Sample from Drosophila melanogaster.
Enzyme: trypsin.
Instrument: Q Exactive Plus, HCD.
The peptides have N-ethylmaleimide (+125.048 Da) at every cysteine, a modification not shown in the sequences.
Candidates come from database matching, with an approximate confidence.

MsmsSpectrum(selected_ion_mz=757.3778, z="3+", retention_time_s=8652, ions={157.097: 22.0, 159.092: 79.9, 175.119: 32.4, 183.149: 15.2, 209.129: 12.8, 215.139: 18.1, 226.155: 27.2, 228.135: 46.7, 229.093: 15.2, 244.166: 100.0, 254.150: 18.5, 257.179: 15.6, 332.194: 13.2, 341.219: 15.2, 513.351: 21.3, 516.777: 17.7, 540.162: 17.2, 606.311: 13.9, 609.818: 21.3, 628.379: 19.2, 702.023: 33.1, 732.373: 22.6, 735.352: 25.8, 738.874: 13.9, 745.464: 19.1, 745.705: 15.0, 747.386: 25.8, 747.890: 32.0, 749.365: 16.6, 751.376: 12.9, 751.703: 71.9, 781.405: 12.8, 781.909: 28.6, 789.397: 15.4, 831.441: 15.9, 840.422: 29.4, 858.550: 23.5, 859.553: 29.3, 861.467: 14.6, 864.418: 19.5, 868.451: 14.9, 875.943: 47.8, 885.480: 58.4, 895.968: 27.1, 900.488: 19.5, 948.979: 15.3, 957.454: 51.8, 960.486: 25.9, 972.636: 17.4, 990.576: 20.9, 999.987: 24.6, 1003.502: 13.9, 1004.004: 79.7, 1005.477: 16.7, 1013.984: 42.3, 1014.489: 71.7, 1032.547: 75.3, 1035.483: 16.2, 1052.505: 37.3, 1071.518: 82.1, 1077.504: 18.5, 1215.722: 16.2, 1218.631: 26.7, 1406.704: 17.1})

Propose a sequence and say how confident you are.
KNNYASSVSTWFQEDRIPK [99%]

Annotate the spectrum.
imm(W)	159.092
y2-H2O	226.155
int. NN	229.093
y2	244.166
y4++	257.179
y4	513.351
y8++	516.777
y9++	609.818
y5	628.379
parent-H2O+++	751.376
parent-NH3+++	751.703
y14++	840.422
b8	864.418
y7-NH3	868.451
y15++	875.943
y7	885.480
b17-NH3++	1005.477
b17++	1013.984
y17++	1014.489
y8	1032.547
b10-NH3	1035.483
b10	1052.505
y18++	1071.518
y9	1218.631
y11	1406.704

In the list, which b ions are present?
b8, b10 and b17.